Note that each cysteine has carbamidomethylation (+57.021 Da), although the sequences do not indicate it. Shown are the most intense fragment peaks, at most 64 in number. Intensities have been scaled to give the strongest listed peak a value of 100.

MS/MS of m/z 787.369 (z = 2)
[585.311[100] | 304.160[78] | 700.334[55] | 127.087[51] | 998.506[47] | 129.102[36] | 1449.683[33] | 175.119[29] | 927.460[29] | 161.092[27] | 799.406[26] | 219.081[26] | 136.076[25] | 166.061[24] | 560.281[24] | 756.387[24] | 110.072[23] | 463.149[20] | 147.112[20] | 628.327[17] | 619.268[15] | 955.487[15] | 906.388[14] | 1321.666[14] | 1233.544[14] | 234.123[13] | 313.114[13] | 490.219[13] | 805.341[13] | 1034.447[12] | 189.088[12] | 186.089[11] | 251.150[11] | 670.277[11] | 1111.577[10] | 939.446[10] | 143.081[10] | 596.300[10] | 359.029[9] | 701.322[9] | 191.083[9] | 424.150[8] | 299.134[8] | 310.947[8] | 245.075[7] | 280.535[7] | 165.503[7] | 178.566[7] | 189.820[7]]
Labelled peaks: y1 at 175.119 | y6 at 585.311 | y7 at 700.334 | y8 at 799.406 | y9 at 927.460 | y10 at 998.506 | y11 at 1111.577 | b2 at 219.081 | b4 at 463.149 | a2 at 191.083
Possible peptides: {"M(+15.99)AEDLAQVDPANAGR": "very strong, 99%"}
Modified residues: oxidation on M1
Molecular formula: C63H104N20O25S
Monoisotopic mass: 1572.7202 Da
Share of listed intensity explained: 34%
Backbone bonds with an ion: 8 of 14
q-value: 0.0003
Precursor neutral mass: 1572.723 Da

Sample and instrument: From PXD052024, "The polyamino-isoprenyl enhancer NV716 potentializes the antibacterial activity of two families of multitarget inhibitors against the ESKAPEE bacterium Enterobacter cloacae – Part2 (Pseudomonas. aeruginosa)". The analysed material came from Pseudomonas aeruginosa BWHPSA046. Sample details: strain: PAO1; material: total cell lysate; extract: streptavidin enrichment of desthiobiotin-clicked proteins. The proteins were cleaved with trypsin. Data were collected on Q Exactive Plus. Fragments with a clear isotope pattern were recalculated as singly charged ions.